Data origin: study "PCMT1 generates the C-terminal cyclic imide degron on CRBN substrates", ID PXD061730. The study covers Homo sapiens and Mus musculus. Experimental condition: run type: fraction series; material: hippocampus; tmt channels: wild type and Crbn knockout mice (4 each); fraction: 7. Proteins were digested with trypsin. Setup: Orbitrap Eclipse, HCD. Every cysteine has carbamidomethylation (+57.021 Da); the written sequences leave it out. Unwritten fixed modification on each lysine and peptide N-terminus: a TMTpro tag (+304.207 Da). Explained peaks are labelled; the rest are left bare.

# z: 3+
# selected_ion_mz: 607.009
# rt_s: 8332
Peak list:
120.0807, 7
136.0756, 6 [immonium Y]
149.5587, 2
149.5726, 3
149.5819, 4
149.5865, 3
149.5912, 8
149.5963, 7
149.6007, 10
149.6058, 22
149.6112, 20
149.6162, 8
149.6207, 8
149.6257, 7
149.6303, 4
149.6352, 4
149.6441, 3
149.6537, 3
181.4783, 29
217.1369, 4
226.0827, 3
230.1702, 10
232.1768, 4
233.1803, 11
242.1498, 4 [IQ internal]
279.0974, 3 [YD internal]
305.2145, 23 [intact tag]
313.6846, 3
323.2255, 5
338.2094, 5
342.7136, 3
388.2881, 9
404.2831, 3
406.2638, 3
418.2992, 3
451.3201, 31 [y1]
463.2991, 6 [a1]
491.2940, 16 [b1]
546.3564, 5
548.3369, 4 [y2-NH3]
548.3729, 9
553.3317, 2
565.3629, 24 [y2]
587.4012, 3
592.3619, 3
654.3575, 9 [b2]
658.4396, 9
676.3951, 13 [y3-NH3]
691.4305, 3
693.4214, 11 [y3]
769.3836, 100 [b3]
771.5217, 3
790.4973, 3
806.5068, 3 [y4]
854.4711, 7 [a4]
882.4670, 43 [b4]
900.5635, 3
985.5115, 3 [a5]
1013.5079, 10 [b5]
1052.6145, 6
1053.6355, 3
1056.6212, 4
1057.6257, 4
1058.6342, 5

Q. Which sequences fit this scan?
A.
- WYDLMIQNK	probable, 90%

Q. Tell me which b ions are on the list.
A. b1, b2, b3, b4 and b5.

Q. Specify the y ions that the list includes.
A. y1, y2, y3 and y4.